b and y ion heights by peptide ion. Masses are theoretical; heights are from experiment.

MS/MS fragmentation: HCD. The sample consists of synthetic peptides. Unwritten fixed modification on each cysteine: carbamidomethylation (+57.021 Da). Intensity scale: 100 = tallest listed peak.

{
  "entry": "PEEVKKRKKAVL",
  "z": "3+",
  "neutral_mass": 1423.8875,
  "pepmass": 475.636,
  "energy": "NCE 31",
  "moz": [132.102, 227.103, 231.170, 356.145, 421.800, 455.214, 485.848, 535.382, 562.351, 597.870, 599.903, 647.404, 664.425],
  "h": [15, 21, 6, 6, 3, 1, 7, 14, 6, 17, 76, 32, 100],
  "ion": ["y(1)", "b(2)", "y(2)", "b(3)", "y(7)²⁺", "b(4)", "y(8)²⁺", "y(9)²⁺", "b(9)²⁺", "b(10)²⁺", "y(10)²⁺", "b(11)²⁺", "y(11)²⁺"]
}

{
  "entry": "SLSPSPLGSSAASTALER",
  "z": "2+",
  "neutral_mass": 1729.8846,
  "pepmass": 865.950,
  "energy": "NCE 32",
  "moz": [175.119, 201.123, 288.155, 417.246, 472.240, 589.330, 630.333, 673.849, 676.362, 722.376, 747.400, 765.892, 818.437, 905.469, 913.463, 992.501, 1049.522, 1162.606, 1259.659, 1346.691, 1443.744],
  "h": [21, 32, 13, 7, 8, 6, 100, 14, 14, 71, 18, 48, 17, 21, 10, 23, 71, 13, 48, 10, 15],
  "ion": ["y(1)", "b(2)", "b(3)", "y(3)", "b(5)", "y(5)", "y(13)²⁺", "y(14)²⁺", "y(6)", "y(15)²⁺", "y(7)", "y(16)²⁺", "y(8)", "y(9)", "b(10)", "y(10)", "y(11)", "y(12)", "y(13)", "y(14)", "y(15)"]
}

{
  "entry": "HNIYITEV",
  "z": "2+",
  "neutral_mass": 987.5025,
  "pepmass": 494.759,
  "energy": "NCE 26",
  "moz": [118.086, 247.129, 252.109, 348.177, 365.193, 371.698, 528.257, 641.341, 742.388, 871.431],
  "h": [81, 19, 28, 16, 33, 10, 93, 100, 40, 77],
  "ion": ["y(1)", "y(2)", "b(2)", "y(3)", "b(3)", "b(6)²⁺", "b(4)", "b(5)", "b(6)", "b(7)"]
}

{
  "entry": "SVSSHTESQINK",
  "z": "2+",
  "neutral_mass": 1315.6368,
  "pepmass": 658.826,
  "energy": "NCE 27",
  "moz": [147.113, 187.108, 261.156, 374.240, 478.743, 498.231, 522.259, 565.775, 589.330, 599.278, 718.373, 728.321, 819.421, 943.412, 956.480, 1043.512, 1056.496, 1130.544, 1170.539],
  "h": [14, 21, 43, 14, 29, 14, 29, 100, 14, 14, 14, 14, 43, 21, 14, 7, 29, 29, 14],
  "ion": ["y(1)", "b(2)", "y(2)", "y(3)", "y(8)²⁺", "b(5)", "y(9)²⁺", "y(10)²⁺", "y(5)", "b(6)", "y(6)", "b(7)", "y(7)", "b(9)", "y(8)", "y(9)", "b(10)", "y(10)", "b(11)"]
}

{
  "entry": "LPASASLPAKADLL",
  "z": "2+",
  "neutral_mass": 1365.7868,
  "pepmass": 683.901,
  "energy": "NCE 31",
  "moz": [132.102, 211.144, 245.186, 282.181, 360.213, 369.213, 431.250, 440.250, 464.279, 468.779, 504.298, 527.282, 559.345, 561.811, 618.353, 627.359, 630.382, 640.366, 727.435, 737.419, 808.456, 840.519, 927.551, 936.551, 998.588, 1007.588, 1085.620, 1122.615, 1156.657, 1235.699, 1253.710],
  "h": [10, 51, 12, 24, 1, 15, 1, 15, 1, 1, 6, 26, 14, 47, 27, 100, 4, 24, 100, 1, 7, 16, 29, 3, 15, 3, 24, 9, 39, 3, 6],
  "ion": ["y(1)", "b(2)", "y(2)", "b(3)", "y(3)", "b(4)", "y(4)", "b(5)", "y(9)²⁺", "b(10)²⁺", "b(11)²⁺", "b(6)", "y(5)", "b(12)²⁺", "b(13)²⁺", "y(13)²⁺", "y(6)", "b(7)", "y(7)", "b(8)", "b(9)", "y(8)", "y(9)", "b(10)", "y(10)", "b(11)", "y(11)", "b(12)", "y(12)", "b(13)", "y(13)"]
}

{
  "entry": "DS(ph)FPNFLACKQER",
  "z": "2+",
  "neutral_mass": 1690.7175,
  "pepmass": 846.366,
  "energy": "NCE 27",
  "moz": [175.119, 304.162, 432.220, 526.271, 560.315, 583.293, 631.819, 705.353, 720.346, 788.853, 791.383, 904.467, 1051.535, 1165.578, 1262.631],
  "h": [5, 2, 5, 1, 5, 2, 100, 23, 12, 36, 31, 20, 8, 10, 25],
  "ion": ["y(1)", "y(2)", "y(3)", "y(8)²⁺", "y(4)", "y(9)²⁺", "y(10)²⁺", "y(11)²⁺", "y(5)", "y(12)²⁺", "y(6)", "y(7)", "y(8)", "y(9)", "y(10)"]
}

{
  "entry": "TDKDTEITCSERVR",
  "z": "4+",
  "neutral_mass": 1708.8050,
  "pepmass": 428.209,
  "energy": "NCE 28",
  "moz": [175.119, 215.648, 217.082, 303.152, 323.685, 345.177, 345.651, 403.701, 430.288, 454.224, 460.204, 498.584, 510.766, 536.926, 561.251, 575.288, 625.812, 683.325, 690.294, 803.378],
  "h": [4, 2, 2, 3, 4, 2, 3, 19, 2, 100, 4, 6, 57, 10, 6, 7, 6, 11, 17, 2],
  "ion": ["y(1)", "y(3)²⁺", "b(2)", "y(7)³⁺", "y(5)²⁺", "b(3)", "b(6)²⁺", "y(6)²⁺", "y(3)", "y(7)²⁺", "b(4)", "y(12)³⁺", "y(8)²⁺", "y(13)³⁺", "b(5)", "y(9)²⁺", "y(10)²⁺", "y(11)²⁺", "b(6)", "b(7)"]
}

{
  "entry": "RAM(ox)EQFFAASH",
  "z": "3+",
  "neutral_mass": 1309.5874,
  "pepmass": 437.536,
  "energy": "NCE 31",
  "moz": [156.077, 188.094, 193.095, 228.146, 243.109, 252.615, 266.629, 314.146, 316.645, 375.181, 385.183, 390.179, 504.223, 532.251, 632.282, 679.320, 779.350],
  "h": [100, 7, 2, 10, 51, 10, 6, 32, 7, 40, 58, 3, 34, 42, 51, 11, 17],
  "ion": ["y(1)", "b(3)²⁺", "y(4)²⁺", "b(2)", "y(2)", "b(4)²⁺", "y(5)²⁺", "y(3)", "b(5)²⁺", "b(3)", "y(4)", "b(6)²⁺", "b(4)", "y(5)", "b(5)", "y(6)", "b(6)"]
}

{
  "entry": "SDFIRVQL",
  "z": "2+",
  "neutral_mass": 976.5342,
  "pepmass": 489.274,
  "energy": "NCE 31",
  "moz": [132.102, 203.066, 260.160, 310.164, 350.135, 388.245, 515.330, 619.320, 628.414, 718.388, 775.482, 846.447, 890.509],
  "h": [15, 40, 4, 2, 15, 1, 53, 21, 74, 11, 100, 15, 13],
  "ion": ["y(1)", "b(2)", "y(2)", "b(5)²⁺", "b(3)", "y(6)²⁺", "y(4)", "b(5)", "y(5)", "b(6)", "y(6)", "b(7)", "y(7)"]
}

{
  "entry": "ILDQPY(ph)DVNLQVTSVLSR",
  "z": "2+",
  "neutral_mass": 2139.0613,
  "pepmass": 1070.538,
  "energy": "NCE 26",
  "moz": [175.119, 227.175, 262.151, 342.202, 375.235, 470.261, 474.303, 561.336, 662.383, 761.452, 810.343, 835.911, 889.510, 899.940, 925.370, 957.454, 1002.594, 1013.996, 1024.439, 1116.637, 1138.482, 1215.706, 1251.566, 1330.733, 1379.624, 1478.693, 1573.762, 1670.815],
  "h": [5, 17, 13, 10, 20, 18, 6, 14, 30, 21, 3, 100, 25, 10, 5, 6, 12, 2, 6, 26, 3, 10, 6, 6, 2, 3, 3, 26],
  "ion": ["y(1)", "b(2)", "y(2)", "b(3)", "y(3)", "b(4)", "y(4)", "y(5)", "y(6)", "y(7)", "b(6)", "y(14)²⁺", "y(8)", "y(15)²⁺", "b(7)", "y(16)²⁺", "y(9)", "y(17)²⁺", "b(8)", "y(10)", "b(9)", "y(11)", "b(10)", "y(12)", "b(11)", "b(12)", "y(13)", "y(14)"]
}

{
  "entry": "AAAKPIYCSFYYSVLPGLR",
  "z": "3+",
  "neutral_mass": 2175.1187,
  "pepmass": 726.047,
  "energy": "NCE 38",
  "moz": [143.081, 175.119, 214.119, 221.642, 342.214, 345.224, 358.211, 438.226, 439.266, 442.277, 552.350, 555.276, 555.361, 654.430, 715.414, 741.462, 875.444, 904.525, 962.476, 1067.588, 1109.545, 1214.657, 1272.608, 1301.689],
  "h": [10, 30, 5, 3, 5, 5, 5, 2, 2, 97, 25, 2, 56, 36, 16, 100, 6, 81, 16, 35, 13, 6, 5, 5],
  "ion": ["b(2)", "y(1)", "b(3)", "y(4)²⁺", "b(4)", "y(3)", "b(7)²⁺", "b(8)²⁺", "b(5)", "y(4)", "b(6)", "b(10)²⁺", "y(5)", "y(6)", "b(7)", "y(7)", "b(8)", "y(8)", "b(9)", "y(9)", "b(10)", "y(10)", "b(11)", "y(11)"]
}

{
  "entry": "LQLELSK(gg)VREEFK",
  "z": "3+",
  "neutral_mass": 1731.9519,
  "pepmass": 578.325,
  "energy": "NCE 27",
  "moz": [147.113, 242.150, 294.181, 355.234, 568.807, 625.349, 689.870, 708.367, 746.412, 807.436, 810.441, 1136.606],
  "h": [1, 22, 5, 2, 5, 11, 23, 1, 100, 1, 11, 1],
  "ion": ["y(1)", "b(2)", "y(2)", "b(3)", "y(8)²⁺", "y(9)²⁺", "y(10)²⁺", "y(5)", "y(11)²⁺", "y(6)", "y(12)²⁺", "y(8)"]
}

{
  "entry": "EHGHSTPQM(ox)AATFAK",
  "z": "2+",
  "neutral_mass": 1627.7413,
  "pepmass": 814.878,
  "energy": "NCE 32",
  "moz": [147.113, 218.150, 267.109, 324.130, 365.218, 461.189, 466.266, 511.211, 537.303, 546.730, 548.221, 582.249, 608.340, 632.772, 649.269, 653.316, 681.827, 750.357, 755.376, 874.380, 980.487, 1081.535, 1092.453, 1163.490, 1168.567, 1264.537, 1305.626, 1362.647],
  "h": [51, 60, 100, 72, 67, 42, 63, 35, 30, 30, 26, 23, 21, 7, 42, 14, 21, 21, 14, 12, 93, 33, 12, 9, 53, 7, 14, 16],
  "ion": ["y(1)", "y(2)", "b(2)", "b(3)", "y(3)", "b(4)", "y(4)", "b(9)²⁺", "y(5)", "b(10)²⁺", "b(5)", "b(11)²⁺", "y(6)", "b(12)²⁺", "b(6)", "y(12)²⁺", "y(13)²⁺", "y(14)²⁺", "y(7)", "b(8)", "y(9)", "y(10)", "b(10)", "b(11)", "y(11)", "b(12)", "y(12)", "y(13)"]
}

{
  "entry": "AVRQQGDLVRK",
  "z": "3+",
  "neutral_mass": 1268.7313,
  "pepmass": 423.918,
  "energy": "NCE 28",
  "moz": [147.113, 171.113, 258.187, 303.214, 327.214, 378.193, 402.282, 455.272, 515.366, 550.320, 562.320, 599.854, 630.393, 687.415, 755.379],
  "h": [57, 12, 32, 11, 8, 17, 39, 22, 37, 100, 9, 38, 36, 36, 29],
  "ion": ["y(1)", "b(2)", "y(4)²⁺", "y(2)", "b(3)", "b(7)²⁺", "y(3)", "b(4)", "y(4)", "y(9)²⁺", "b(10)²⁺", "y(10)²⁺", "y(5)", "y(6)", "b(7)"]
}